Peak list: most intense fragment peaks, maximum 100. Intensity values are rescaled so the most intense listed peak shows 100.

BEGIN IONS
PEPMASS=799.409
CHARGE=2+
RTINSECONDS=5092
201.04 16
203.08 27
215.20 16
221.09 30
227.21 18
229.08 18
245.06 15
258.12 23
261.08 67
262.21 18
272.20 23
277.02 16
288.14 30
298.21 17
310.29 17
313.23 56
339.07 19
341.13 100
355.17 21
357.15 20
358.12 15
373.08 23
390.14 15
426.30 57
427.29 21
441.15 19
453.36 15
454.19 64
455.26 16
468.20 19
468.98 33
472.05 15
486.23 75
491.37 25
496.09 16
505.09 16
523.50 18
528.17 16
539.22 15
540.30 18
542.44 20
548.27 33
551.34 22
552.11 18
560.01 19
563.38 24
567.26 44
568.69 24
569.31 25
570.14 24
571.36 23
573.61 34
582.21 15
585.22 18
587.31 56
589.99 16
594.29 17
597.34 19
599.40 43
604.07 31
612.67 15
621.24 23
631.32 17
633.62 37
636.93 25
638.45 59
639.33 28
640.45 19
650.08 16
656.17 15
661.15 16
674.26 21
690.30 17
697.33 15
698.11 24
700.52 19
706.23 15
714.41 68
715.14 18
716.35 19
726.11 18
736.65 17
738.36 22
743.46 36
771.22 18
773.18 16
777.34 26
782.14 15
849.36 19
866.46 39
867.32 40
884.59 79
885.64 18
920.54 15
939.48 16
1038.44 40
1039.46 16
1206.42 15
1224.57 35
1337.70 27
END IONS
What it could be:
1) QEDLTSPLPGWIIE: confident
Modifications: none | Monoisotopic mass: 1596.8035 Da | Bond coverage: 9 of 13 | Protein match: F17A17.37 protein (ATHA2-1, Q9SFB1) | Location: 221-234 | Neutral mass: 1596.803 Da | Peptide ends: one end was not made by the enzyme | Order not fixed by the main ion series: Q1-E2, P7-L8, P9-G10, I13-E14
Ion assignments: [(884.59, "b8+"), (486.23, "b4+"), (714.41, "y6+"), (261.08, "y2+"), (587.31, "b5+"), (1038.44, "b10+"), (866.46, "b8-H2O+"), (1224.57, "b11+"), (1337.70, "b12+"), (569.31, "b5-H2O+"), (373.08, "b3+"), (258.12, "b2+"), (674.26, "b6+"), (355.17, "b3-H2O+"), (468.20, "b4-H2O+"), (885.64, "b8+ isotope"), (1039.46, "b10+ isotope")]

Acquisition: Sample organism: Arabidopsis thaliana. The proteins underwent trypsin digestion. Data were collected with HCD fragmentation on Orbitrap Fusion. Fragments were measured at unit resolution, so match them within 0.5 m/z.